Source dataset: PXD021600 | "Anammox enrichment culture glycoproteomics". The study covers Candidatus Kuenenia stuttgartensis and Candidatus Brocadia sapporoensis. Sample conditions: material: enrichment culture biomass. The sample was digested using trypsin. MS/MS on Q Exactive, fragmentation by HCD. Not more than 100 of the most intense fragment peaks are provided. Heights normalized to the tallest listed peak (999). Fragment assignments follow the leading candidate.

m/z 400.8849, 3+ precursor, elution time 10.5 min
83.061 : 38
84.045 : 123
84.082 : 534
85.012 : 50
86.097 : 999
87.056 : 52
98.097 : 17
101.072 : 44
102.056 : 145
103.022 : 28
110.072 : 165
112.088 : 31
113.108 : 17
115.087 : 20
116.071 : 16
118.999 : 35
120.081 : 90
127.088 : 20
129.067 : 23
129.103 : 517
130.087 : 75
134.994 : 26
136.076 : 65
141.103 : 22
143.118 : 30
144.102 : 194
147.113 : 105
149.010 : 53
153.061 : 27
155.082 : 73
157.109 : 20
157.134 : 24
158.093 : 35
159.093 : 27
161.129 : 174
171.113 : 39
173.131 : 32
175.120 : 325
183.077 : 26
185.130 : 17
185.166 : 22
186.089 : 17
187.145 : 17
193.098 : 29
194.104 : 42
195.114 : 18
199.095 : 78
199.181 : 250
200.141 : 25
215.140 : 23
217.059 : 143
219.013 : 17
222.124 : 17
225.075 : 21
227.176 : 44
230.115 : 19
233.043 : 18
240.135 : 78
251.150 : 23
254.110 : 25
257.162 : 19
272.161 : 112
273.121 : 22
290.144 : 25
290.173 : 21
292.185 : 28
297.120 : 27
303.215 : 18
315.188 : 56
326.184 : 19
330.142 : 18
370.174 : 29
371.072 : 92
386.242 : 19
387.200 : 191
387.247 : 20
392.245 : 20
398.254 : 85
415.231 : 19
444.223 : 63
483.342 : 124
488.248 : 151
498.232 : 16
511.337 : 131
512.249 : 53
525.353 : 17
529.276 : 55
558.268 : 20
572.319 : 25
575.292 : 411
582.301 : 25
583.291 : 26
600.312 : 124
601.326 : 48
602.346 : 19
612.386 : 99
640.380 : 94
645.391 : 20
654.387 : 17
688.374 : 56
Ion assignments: y1 = 175.120, y2 = 290.144, y3 = 387.200, y3 2+ = 194.104, y4 = 488.248, b3 = 257.162, b5 = 415.231, b6 = 529.276, b7 = 600.312, y1-H2O = 157.109, y1-NH3 = 158.093, y2-NH3 = 273.121, y3-NH3 = 370.174, b3-NH3 = 240.135, b6-NH3 = 512.249, b7-H2O = 582.301, b7-NH3 = 583.291, a7 = 572.319, int GAT = 230.115, Imm-K-NH3 = 84.082, Imm-L/I = 86.097, Imm-N = 87.056, Imm-R-NH3 = 112.088
First choice: KGATGNALTPDR
How sure: very high
PTMs: none | Formula: C49H85N17O18 | Monoisotopic mass: 1199.6258 Da | Error: +5.8 ppm | Share of listed intensity explained: 38% | Bonds covered: 8 of 11 | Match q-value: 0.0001 | Precursor neutral mass: 1199.633 Da